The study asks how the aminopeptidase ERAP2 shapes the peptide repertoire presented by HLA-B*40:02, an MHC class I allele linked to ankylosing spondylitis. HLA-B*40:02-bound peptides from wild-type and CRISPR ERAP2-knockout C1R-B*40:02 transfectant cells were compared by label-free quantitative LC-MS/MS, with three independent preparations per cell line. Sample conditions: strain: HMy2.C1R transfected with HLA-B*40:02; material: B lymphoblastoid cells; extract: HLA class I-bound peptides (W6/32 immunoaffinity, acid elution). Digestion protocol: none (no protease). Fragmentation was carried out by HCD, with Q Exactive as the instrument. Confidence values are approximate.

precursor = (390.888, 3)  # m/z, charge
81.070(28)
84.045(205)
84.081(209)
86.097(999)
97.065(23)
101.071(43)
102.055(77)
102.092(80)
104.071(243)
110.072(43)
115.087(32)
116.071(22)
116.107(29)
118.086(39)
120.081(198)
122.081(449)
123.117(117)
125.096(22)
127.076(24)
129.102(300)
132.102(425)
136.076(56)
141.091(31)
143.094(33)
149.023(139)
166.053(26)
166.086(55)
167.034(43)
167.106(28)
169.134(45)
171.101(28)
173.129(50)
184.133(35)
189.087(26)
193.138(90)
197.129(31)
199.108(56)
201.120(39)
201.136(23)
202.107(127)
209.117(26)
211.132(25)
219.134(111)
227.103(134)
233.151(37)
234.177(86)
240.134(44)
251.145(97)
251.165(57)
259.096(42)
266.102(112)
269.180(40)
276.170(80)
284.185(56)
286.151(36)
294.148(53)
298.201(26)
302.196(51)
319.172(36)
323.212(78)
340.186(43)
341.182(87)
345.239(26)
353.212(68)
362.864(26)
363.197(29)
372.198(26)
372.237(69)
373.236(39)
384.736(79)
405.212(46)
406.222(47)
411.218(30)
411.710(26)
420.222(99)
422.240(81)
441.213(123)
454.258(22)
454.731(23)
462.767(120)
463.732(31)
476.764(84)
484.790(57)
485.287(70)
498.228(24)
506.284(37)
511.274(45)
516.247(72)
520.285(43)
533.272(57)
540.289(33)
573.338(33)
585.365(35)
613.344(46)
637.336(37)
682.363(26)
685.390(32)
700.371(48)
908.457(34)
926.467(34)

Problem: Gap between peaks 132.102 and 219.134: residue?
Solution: The spacing comes out at 87.032. That corresponds to serine (S), residue mass 87.032.

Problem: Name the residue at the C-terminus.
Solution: The residue is leucine or isoleucine (L/I).

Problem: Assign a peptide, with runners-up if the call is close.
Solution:
1. REKQAPELSL - high, 95%

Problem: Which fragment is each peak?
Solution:
132.10	y1
219.13	y2
286.15	b2
613.34	b5
420.22	b7^2
476.76	b8^2
520.29	b9^2
201.12	y2-18
411.22	b7-18^2
411.71	b7-17^2
511.27	b9-18^2
340.19	PEL internal
84.05	imm(E-18)
84.08	imm(K-17)
86.10	imm(L/I)
101.07	imm(Q)
102.06	imm(E)

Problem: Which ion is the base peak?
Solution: The signal at m/z 86.097 is annotated imm(L/I): the immonium ion of leucine or isoleucine.

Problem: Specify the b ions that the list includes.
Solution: b2, b5, b7, b8 and b9.

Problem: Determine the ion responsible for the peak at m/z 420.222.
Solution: m/z: 420.222 | Ion: b7^2 | Description: the first 7 residues (REKQAPE), charge 2+

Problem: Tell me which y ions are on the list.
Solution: y1 and y2.